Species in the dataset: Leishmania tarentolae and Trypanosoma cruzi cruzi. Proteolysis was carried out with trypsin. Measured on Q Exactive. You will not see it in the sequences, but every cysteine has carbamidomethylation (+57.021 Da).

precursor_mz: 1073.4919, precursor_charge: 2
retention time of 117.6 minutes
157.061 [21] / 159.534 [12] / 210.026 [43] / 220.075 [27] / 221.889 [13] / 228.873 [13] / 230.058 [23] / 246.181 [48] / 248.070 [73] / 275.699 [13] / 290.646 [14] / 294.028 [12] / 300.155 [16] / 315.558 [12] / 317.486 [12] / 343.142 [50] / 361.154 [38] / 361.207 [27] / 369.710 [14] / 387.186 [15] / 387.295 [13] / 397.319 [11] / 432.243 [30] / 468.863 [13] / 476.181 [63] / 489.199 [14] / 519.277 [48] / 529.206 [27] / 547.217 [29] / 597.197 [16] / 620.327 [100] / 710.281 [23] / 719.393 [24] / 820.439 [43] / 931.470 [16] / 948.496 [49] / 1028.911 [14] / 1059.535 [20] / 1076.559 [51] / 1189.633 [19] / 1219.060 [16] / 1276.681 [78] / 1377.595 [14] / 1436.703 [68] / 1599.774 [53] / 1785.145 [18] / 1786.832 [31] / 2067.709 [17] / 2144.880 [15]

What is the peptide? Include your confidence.
CSLDAYCSLQQTVTSADVK, high

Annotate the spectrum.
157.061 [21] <?> / 159.534 [12] <?> / 210.026 [43] <?> / 220.075 [27] <a2> / 221.889 [13] <?> / 228.873 [13] <?> / 230.058 [23] <b2-H2O> / 246.181 [48] <y2> / 248.070 [73] <b2> / 275.699 [13] <?> / 290.646 [14] <?> / 294.028 [12] <?> / 300.155 [16] <int LDA> / 315.558 [12] <?> / 317.486 [12] <?> / 343.142 [50] <b3-H2O> / 361.154 [38] <b3> / 361.207 [27] <y3> / 369.710 [14] <?> / 387.186 [15] <int SLDA> / 387.295 [13] <?> / 397.319 [11] <?> / 432.243 [30] <y4> / 468.863 [13] <?> / 476.181 [63] <b4> / 489.199 [14] <?> / 519.277 [48] <y5> / 529.206 [27] <b5-H2O> / 547.217 [29] <b5> / 597.197 [16] <?> / 620.327 [100] <y6> / 710.281 [23] <b6> / 719.393 [24] <y7> / 820.439 [43] <y8> / 931.470 [16] <y9-NH3> / 948.496 [49] <y9> / 1028.911 [14] <?> / 1059.535 [20] <y10-NH3> / 1076.559 [51] <y10> / 1189.633 [19] <y11> / 1219.060 [16] <?> / 1276.681 [78] <y12> / 1377.595 [14] <?> / 1436.703 [68] <y13> / 1599.774 [53] <y14> / 1785.145 [18] <?> / 1786.832 [31] <?> / 2067.709 [17] <?> / 2144.880 [15] <?>

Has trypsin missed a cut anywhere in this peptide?
Count: 0.

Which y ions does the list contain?
y2, y3, y4, y5, y6, y7, y8, y9, y10, y11, y12, y13 and y14.